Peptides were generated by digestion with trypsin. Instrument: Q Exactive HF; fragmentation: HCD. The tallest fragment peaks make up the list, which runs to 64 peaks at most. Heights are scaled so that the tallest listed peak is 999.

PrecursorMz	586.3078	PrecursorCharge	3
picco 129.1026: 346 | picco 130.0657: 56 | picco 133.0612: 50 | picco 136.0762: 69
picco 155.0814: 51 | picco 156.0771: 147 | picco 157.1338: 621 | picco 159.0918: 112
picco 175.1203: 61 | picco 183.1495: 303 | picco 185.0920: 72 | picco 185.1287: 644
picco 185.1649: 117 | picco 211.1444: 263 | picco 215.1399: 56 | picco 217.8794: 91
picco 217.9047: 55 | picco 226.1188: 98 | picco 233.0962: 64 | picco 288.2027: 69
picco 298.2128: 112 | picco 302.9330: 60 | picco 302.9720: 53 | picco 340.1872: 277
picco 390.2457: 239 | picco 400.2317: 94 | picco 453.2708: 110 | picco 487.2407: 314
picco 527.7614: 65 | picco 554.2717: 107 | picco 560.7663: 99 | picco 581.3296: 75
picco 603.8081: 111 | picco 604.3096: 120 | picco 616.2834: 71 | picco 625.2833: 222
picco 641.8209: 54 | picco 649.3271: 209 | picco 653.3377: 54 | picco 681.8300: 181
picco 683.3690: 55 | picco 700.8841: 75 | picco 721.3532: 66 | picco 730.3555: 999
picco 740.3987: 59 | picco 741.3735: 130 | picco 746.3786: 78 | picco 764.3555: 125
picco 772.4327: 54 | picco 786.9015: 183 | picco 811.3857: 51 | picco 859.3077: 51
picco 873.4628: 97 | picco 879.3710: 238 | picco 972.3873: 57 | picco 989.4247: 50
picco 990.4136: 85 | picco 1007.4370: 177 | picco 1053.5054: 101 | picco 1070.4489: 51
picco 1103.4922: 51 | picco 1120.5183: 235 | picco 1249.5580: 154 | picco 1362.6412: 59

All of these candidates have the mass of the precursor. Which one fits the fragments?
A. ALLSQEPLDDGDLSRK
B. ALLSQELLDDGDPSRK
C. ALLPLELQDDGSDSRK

(C)
b and y ions matched in the spectrum: 5 for A, 5 for B and 15 for C.

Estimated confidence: confident
Peak identities:
- y1-H2O+, 129.1026
- a2+, 157.1338
- LP-CO internal, 183.1495
- b2+, 185.1287
- LP internal, 211.1444
- b3+, 298.2128
- PLE internal, 340.1872
- y3+, 390.2457
- LPLE internal, 453.2708
- y13+++, 487.2407
- y10++, 560.7663
- PLELQ internal, 581.3296
- y11-H2O++, 616.2834
- y11++, 625.2833
- y6+, 649.3271
- y12++, 681.8300
- y13-H2O++, 721.3532
- y13++, 730.3555
- y7+, 764.3555
- y14++, 786.9015
- y8+, 879.3710
- y9-H2O+, 989.4247
- y9-NH3+, 990.4136
- y9+, 1007.4370
- y10-NH3+, 1103.4922
- y10+, 1120.5183
- y11+, 1249.5580
- y12+, 1362.6412